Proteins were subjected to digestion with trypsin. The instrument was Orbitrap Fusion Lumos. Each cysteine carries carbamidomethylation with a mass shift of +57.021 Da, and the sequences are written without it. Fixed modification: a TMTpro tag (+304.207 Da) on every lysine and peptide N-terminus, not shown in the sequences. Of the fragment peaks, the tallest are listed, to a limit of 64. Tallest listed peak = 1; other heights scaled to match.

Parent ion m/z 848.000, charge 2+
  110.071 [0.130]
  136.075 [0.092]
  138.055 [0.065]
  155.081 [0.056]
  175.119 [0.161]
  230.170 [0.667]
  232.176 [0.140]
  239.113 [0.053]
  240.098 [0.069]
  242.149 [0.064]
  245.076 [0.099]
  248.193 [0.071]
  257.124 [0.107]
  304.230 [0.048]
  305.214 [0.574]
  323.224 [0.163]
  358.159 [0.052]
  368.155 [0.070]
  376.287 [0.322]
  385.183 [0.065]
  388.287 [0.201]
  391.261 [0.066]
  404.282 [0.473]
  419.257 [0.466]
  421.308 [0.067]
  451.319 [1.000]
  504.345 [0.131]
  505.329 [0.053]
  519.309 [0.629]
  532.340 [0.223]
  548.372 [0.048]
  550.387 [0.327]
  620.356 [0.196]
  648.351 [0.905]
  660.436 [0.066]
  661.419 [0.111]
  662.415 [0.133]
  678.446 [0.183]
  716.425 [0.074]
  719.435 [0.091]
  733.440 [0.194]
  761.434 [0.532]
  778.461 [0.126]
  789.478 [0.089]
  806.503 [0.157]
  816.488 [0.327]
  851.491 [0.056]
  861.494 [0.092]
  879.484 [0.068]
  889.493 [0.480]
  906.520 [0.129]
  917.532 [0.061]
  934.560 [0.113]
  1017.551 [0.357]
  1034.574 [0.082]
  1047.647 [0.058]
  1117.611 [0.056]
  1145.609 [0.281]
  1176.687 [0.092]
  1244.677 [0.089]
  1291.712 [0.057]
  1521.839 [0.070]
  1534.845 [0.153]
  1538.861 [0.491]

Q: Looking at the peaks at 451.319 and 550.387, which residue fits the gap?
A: The residue matching the gap of 99.068 is valine (V), residue mass 99.068.

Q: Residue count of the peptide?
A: 9 residues.

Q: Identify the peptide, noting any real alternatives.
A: VDELQQQVK
Reliability: secure

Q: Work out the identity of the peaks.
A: 242.149 int(LQ), 245.076 int(DE), 257.124 int(QQ), 305.214 whole tag, 358.159 int(DEL), 376.287 a1, 385.183 int(QQQ), 404.282 b1, 451.319 y1, 519.309 b2, 550.387 y2, 620.356 a3, 648.351 b3, 660.436 y3-H2O, 661.419 y3-NH3, 678.446 y3, 733.440 a4, 761.434 b4, 789.478 y4-NH3, 806.503 y4, 861.494 a5, 889.493 b5, 917.532 y5-NH3, 934.560 y5, 1017.551 b6, 1047.647 y6, 1117.611 a7, 1145.609 b7, 1176.687 y7, 1244.677 b8, 1291.712 y8